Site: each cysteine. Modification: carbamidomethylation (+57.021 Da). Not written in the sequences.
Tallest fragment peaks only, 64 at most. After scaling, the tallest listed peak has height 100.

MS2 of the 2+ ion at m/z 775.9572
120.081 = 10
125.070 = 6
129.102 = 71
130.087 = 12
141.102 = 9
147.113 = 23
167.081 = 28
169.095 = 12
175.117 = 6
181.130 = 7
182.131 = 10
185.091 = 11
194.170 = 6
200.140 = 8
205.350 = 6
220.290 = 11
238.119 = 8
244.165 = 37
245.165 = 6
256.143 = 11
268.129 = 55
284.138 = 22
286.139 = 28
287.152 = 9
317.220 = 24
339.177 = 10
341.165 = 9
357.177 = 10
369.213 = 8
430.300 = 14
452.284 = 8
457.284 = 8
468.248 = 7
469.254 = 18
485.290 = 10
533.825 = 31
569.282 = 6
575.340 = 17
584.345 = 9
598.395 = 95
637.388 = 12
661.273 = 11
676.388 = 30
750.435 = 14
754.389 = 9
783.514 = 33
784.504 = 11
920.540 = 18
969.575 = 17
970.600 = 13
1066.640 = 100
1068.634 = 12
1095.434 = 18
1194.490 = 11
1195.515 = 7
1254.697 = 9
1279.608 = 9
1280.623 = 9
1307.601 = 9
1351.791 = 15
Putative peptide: KAPSTPWGKPALGLK (confident)
Molecular formula: C73H119N19O18; Calculated monoisotopic mass: 1549.8980 Da; Error: +1.2 ppm; Cleavages seen: 10 of 14; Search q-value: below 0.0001; Observed mass: 1549.900 Da
Fragment annotation: 147.11 is y1; 317.22 is y3; 430.30 is y4; 598.40 is y6; 783.51 is y8; 969.58 is y9; 485.29 is y9++; 1066.64 is y10; 533.83 is y10++; 584.35 is y11++; 1254.70 is y12; 1351.79 is y13; 676.39 is y13++; 200.14 is b2; 129.10 is y1-H2O; 130.09 is y1-NH3; 575.34 is y11-H2O++; 182.13 is b2-H2O; 468.25 is b5-NH3; 167.08 is PS-H2O internal; 185.09 is PS internal; 256.14 is PW-CO internal; 268.13 is PST-H2O internal; 284.14 is PW internal; 286.14 is PST internal; 357.18 is APST internal; 452.28 is PALGL internal; 469.25 is PWGK internal

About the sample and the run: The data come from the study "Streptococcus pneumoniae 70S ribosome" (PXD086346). Organism: Streptococcus pneumoniae TIGR4. The proteins underwent trypsin digestion. Instrument used: Q Exactive HF.